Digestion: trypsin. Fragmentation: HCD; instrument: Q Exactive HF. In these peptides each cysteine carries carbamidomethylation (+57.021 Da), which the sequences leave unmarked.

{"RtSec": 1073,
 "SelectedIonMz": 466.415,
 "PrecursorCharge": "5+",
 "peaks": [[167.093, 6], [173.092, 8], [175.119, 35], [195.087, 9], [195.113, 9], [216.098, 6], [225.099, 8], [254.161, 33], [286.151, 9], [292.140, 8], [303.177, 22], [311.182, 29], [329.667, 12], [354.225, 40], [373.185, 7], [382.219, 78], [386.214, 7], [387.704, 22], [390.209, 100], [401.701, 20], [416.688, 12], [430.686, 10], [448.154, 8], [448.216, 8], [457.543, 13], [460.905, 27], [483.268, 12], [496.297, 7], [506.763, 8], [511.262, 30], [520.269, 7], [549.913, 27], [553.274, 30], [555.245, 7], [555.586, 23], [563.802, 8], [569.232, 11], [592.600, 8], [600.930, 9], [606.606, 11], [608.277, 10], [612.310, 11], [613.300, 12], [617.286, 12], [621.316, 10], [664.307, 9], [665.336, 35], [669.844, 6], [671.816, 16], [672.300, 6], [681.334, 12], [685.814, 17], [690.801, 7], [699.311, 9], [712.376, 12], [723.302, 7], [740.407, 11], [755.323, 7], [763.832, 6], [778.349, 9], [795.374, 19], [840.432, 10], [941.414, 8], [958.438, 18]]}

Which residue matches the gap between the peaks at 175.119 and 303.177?
Measured gap 128.058 versus residue mass 128.059: a match to glutamine (Q).

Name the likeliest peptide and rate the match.
RPGAEPGHEGSTGHYNQYSQR (prob. 0.99)

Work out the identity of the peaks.
y1 175.119
y2 303.177
y3 390.209
y4 553.274
y5 681.334
y6 795.374
y7 958.438
y12++ 699.311
y13++ 763.832
y14+++ 555.245
y16+++ 606.606
b2 254.161
b3 311.182
b4 382.219
b5 511.262
b7 665.336
b8++ 401.701
b13++ 617.286
b14++ 685.814
b14+++ 457.543
b16+++ 549.913
b17+++ 592.600
y2-NH3 286.151
y3-NH3 373.185
y5-NH3 664.307
y6-NH3 778.349
y7-NH3 941.414
y12-NH3++ 690.801
y13-NH3++ 755.323
b13-H2O++ 608.277
a4 354.225
a5 483.268
GH-CO internal 167.093
GH internal 195.087
SQ internal 216.098
PGH internal 292.140
YNQY internal 569.232

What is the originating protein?
Fibronectin (FN1, A0A452SIQ8, Ursus americanus), residues 2335 to 2355; the same sequence is also encoded elsewhere (other genes: 1).